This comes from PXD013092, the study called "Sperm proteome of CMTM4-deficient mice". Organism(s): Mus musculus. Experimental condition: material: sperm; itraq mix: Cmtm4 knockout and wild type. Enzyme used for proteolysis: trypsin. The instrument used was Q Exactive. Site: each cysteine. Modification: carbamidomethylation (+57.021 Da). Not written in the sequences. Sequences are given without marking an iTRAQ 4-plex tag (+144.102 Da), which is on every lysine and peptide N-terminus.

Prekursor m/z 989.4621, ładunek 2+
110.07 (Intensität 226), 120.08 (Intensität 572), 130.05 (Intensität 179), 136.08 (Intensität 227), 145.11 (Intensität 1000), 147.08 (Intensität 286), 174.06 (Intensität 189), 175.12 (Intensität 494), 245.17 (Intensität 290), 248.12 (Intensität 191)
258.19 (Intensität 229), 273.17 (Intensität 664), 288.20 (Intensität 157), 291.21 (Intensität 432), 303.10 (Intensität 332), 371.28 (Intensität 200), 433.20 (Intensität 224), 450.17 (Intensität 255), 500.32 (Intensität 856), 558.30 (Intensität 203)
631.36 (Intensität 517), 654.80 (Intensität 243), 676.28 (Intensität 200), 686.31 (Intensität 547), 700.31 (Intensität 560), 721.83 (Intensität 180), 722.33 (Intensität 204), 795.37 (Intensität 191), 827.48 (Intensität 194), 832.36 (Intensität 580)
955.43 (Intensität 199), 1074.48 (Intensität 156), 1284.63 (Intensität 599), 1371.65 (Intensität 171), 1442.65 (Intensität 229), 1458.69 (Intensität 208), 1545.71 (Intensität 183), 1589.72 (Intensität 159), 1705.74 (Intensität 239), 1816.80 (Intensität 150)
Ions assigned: 120.08 -> imm F, 130.05 -> y1-NH3, 145.11 -> tag ion, 147.08 -> y1, 245.17 -> a1, 248.12 -> y2, 273.17 -> b1, 433.20 -> b2, 676.28 -> b5-H2O, 1074.48 -> y9, 1284.63 -> y11, 1371.65 -> y12, 1458.69 -> y13, 1545.71 -> y14, 1705.74 -> y15
Suggested sequence: QCSSSPLLEACAFLTQ plus a sodium ion in place of a proton (+21.982 Da), site not determined
Estimated confidence: very likely, 90%
Other candidates: none
Protein's organism: Mus musculus